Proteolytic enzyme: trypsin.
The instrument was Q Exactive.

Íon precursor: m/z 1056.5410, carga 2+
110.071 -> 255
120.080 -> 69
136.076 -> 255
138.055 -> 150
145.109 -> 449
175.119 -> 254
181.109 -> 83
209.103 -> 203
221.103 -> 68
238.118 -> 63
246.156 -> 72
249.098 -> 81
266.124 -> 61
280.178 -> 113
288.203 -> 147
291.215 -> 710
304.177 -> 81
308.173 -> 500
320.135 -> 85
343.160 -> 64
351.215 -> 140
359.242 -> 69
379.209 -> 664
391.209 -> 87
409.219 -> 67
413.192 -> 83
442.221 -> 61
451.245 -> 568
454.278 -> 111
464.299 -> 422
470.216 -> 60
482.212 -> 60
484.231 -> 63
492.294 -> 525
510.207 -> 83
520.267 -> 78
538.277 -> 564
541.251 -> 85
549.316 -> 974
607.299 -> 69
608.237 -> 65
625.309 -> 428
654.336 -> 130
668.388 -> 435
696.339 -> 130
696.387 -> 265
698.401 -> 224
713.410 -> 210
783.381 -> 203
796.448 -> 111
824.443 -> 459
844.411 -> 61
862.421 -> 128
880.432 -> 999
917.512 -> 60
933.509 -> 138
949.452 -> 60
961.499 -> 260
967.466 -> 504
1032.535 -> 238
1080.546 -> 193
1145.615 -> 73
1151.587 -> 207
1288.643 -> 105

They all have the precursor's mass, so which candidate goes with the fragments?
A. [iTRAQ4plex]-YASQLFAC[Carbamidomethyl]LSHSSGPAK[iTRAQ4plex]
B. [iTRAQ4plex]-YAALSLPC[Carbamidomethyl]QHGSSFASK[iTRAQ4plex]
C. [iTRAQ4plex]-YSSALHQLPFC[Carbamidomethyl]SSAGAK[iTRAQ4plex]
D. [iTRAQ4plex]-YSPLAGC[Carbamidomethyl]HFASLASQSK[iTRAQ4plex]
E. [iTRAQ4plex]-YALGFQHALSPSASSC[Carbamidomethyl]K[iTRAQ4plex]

E, i.e. [iTRAQ4plex]-YALGFQHALSPSASSC[Carbamidomethyl]K[iTRAQ4plex]. Ion types: b and y; matched: 3 for A, 3 for B, 2 for C, 2 for D and 21 for E.

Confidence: 0.99
What each peak is: 880.432: y7; 549.316: b4; 291.215: y1; 379.209: b2; 451.245: y2; 538.277: y3; 492.294: b3; 967.466: y8; 308.173: b1; 824.443: b6; 145.109: whole tag; 668.388: a5; 625.309: y4; 464.299: a3; 696.387: b5; 961.499: b7; 136.076: imm Y; 110.071: imm H; 1032.535: b8; 1151.587: y10; 783.381: y6; 209.103: int(HA); 1080.546: y9; 351.215: a2; 933.509: a7; 696.339: y5; 862.421: y7-H2O; 280.178: a1; 796.448: a6; 1288.643: y11; 413.192: int(FQH); 181.109: int(HA-CO); 520.267: y3-H2O; 1145.615: b9; 120.080: imm F; 607.299: y4-H2O; 409.219: int(HALS); 343.160: int(SPSA); 484.231: y8 2+; 266.124: int(QH); 470.216: int(GFQH); 949.452: y8-H2O